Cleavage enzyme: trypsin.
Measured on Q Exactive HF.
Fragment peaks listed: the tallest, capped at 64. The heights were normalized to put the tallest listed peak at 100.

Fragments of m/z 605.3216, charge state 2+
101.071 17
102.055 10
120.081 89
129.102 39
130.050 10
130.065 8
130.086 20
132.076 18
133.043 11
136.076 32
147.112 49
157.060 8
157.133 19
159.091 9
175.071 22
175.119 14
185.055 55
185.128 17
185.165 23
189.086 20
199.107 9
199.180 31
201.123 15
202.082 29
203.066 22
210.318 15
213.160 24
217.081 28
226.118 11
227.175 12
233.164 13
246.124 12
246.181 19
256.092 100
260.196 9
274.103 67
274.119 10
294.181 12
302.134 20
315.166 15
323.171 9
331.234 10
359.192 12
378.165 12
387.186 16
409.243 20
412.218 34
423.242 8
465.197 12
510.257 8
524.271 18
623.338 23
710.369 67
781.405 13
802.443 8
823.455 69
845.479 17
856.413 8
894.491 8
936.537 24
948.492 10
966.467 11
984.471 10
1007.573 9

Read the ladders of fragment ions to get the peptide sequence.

The precursor, m/z 605.3216 with charge state 2+, has neutral mass 1208.629 Da.

For the y series, read from the C-terminus and start from water plus a proton (19.018):
y1 147.112: +128.094 = K
y2 246.181: +99.069 = V
y3 409.243: +163.062 = Y
y4 524.271: +115.028 = D
y5 623.338: +99.067 = V
y6 710.369: +87.031 = S
y7 823.455: +113.086 = L/I
y8 936.537: +113.082 = L/I
y9 1007.573: +71.036 = A
The last y ion falls 202.06 short of MH+, which corresponds to possibly A + M, or D + S

The b ladder begins at 1.007 (a proton) and is read from the N-terminus:
b2 203.066: +202.059 = possibly A + M, or D + S
b3 274.103: +71.037 = A
b4 387.186: +113.083 = L/I

What the steps support is [202.059]ALLSVDYVK; they leave the rest open. Read L as L or I.

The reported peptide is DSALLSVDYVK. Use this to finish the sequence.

The gap of 202.059 is DS, calculated 202.059.
The whole peptide comes to 1208.629 Da, against 1208.629 measured.

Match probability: 0.99
Interpreted peaks: 147.112 is y1 +K, 246.181 is y2 +V, 409.243 is y3 +Y, 524.271 is y4 +D, 623.338 is y5 +V, 710.369 is y6 +S, 823.455 is y7 +L, 936.537 is y8 +L, 1007.573 is y9 +A, 203.066 is b2 +DS, 274.103 is b3 +A, 387.186 is b4 +L, 129.102 is y1-H2O, 130.086 is y1-NH3, 185.055 is b2-H2O, 256.092 is b3-H2O, 175.071 is a2, 359.192 is a4, 157.133 is internal AL-CO, 185.128 is internal AL, 199.180 is internal LL-CO, 201.123 is internal LS, 227.175 is internal LL, 302.134 is internal SVD, 378.165 is internal VDY, 465.197 is internal SVDY, 136.076 is imm(Y)